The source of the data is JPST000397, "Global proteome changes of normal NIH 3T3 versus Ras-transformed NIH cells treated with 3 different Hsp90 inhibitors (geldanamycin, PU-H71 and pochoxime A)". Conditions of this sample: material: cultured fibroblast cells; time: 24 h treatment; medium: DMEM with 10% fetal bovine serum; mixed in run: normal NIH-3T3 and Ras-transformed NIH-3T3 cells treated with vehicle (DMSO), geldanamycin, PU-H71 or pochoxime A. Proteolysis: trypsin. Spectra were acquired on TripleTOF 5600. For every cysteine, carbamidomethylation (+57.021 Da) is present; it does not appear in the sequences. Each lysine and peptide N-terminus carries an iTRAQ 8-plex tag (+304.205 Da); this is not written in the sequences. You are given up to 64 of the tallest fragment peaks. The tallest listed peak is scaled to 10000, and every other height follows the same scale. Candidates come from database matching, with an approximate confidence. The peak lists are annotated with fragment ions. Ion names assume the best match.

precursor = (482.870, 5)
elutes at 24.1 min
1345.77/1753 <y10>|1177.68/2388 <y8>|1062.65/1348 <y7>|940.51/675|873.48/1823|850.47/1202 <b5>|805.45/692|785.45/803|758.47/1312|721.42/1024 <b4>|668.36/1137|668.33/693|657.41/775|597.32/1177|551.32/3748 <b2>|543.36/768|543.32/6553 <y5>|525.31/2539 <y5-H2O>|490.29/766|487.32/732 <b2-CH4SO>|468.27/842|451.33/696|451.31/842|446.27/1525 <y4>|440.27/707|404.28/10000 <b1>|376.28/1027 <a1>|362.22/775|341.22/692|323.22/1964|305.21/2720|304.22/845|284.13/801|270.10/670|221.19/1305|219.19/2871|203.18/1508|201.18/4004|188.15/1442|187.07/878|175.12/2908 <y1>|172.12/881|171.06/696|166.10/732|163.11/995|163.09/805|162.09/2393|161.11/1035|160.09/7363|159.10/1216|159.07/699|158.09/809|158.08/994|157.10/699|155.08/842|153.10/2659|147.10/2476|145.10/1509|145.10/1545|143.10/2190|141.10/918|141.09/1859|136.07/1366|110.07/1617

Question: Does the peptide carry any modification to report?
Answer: Yes, namely oxidation on M2.

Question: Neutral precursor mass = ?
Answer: 2409.314 Da, which is the difference m/z − 1.00728 multiplied by 5.

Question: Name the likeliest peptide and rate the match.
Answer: VM[+15.9949]LGETNPADSKPGTIR
Confidence: secure, 99%

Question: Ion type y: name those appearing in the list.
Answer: y1, y4, y5, y7, y8 and y10.

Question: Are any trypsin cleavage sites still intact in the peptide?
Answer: No missed cleavages.

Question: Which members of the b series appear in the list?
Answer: b1, b2, b4 and b5.

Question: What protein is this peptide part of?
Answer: Nucleoside diphosphate kinase A (Nme1, P15532), residues 89 to 105; number of other genes with the same peptide: 3.